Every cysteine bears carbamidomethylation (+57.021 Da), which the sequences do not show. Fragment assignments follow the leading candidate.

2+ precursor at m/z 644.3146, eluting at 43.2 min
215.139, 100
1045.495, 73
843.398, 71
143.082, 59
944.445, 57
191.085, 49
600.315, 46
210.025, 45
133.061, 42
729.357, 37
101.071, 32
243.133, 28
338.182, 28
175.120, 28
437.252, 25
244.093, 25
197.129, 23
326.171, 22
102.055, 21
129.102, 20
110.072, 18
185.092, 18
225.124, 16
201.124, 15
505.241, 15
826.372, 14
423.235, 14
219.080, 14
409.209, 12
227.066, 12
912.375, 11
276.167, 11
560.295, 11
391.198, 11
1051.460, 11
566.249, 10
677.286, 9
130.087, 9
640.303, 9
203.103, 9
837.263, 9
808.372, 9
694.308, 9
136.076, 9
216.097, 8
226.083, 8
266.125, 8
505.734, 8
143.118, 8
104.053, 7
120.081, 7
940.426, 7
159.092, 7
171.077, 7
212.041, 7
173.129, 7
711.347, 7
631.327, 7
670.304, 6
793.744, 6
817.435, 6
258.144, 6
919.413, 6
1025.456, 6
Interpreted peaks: 175.120 y1 +R, 338.182 y2 +Y, 437.252 y3 +V, 600.315 y4 +Y, 729.357 y5 +E, 843.398 y6 +N, 944.445 y7 +T, 1045.495 y8 +T, 243.133 b2 +EL, 711.347 y5-H2O, 826.372 y6-NH3, 225.124 b2-H2O, 326.171 b3-H2O, 670.304 b6-H2O, 102.055 a1, 215.139 a2, 185.092 int. TT-H2O, 203.103 int. TT, 216.097 int. TN, 226.083 int. NE-H2O, 244.093 int. NE, 136.076 immonium Y
Candidate sequences: {"ELTTNEYVYR": 0.99}
Chemical formula: C57H86N14O20
Source protein: Glucosidase 2 subunit beta (PRKCSH, P14314)
Taxon: Homo sapiens
Observed mass: 1286.615 Da

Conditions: Material from Homo sapiens was analysed. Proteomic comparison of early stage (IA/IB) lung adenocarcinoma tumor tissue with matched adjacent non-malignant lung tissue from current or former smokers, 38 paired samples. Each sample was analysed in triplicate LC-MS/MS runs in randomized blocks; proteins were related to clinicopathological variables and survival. Sample conditions: material: lung tissue; clinical group: lung adenocarcinoma tumor; method: nanoLC-MS/MS, Q Exactive Plus, data-dependent, label-free. Ions fragmented via HCD.